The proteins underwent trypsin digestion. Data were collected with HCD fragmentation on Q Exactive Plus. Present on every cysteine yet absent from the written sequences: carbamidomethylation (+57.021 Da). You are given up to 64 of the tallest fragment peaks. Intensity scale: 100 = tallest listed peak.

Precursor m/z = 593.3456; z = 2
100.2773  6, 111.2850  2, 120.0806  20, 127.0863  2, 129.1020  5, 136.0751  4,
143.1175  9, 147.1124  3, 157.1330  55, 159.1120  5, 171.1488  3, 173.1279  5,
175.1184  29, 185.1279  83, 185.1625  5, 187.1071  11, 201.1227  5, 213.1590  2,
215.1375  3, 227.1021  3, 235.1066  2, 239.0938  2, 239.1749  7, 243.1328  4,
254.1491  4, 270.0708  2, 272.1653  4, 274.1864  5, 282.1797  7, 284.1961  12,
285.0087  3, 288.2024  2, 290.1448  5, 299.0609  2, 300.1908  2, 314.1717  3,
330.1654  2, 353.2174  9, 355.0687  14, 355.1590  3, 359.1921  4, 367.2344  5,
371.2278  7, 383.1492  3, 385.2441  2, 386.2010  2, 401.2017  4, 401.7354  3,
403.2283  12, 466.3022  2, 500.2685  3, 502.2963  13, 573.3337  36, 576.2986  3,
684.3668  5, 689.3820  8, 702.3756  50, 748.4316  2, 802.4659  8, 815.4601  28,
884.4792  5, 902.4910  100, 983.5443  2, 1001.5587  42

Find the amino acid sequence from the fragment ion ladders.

Neutral precursor mass: 1184.677 Da, from m/z 593.3456 at charge 2+.

Stepping through the y ions from the C-terminus, beginning from water plus a proton (19.018):
y1 175.1184: +156.1006 = R
y2 290.1448: +115.0264 = D
y3 403.2283: +113.0835 = L/I
y4 502.2963: +99.0680 = V
y5 573.3337: +71.0374 = A
y6 702.3756: +129.0419 = E
y7 815.4601: +113.0845 = L/I
y8 902.4910: +87.0309 = S
y9 1001.5587: +99.0677 = V
MH+ - last y ion: 184.13 = tentatively A + L/I, order unknown

The b series is read from the N-terminus and starts from a proton (1.007):
b2 185.1279: +184.1206 = tentatively A + L/I, order unknown
b3 284.1961: +99.0682 = V
b4 371.2278: +87.0317 = S

Result: [184.1206]VSLEAVLDR, incomplete where a mass is shown. Any L could be I.

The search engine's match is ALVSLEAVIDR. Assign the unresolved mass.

- AL: calculated 184.121, observed 184.1206
Total: 1184.676 Da calculated, 1184.677 Da from the precursor.

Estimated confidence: 99%
Fragment ions:
  175.1184 y1 +R
  290.1448 y2 +D
  403.2283 y3 +I
  502.2963 y4 +V
  573.3337 y5 +A
  702.3756 y6 +E
  815.4601 y7 +L
  902.4910 y8 +S
  1001.5587 y9 +V
  185.1279 b2 +AL
  284.1961 b3 +V
  371.2278 b4 +S
  386.2010 y3-NH3
  684.3668 y6-H2O
  884.4792 y8-H2O
  983.5443 y9-H2O
  353.2174 b4-H2O
  466.3022 b5-H2O
  157.1330 a2
  159.1120 internal VS-CO
  173.1279 internal SL-CO
  185.1625 internal LV-CO
  187.1071 internal VS
  201.1227 internal SL
  213.1590 internal LV
  215.1375 internal LE-CO
  243.1328 internal LE
  282.1797 internal LVS-H2O
  300.1908 internal LVS
  314.1717 internal LEA
  330.1654 internal SLE
  401.2017 internal SLEA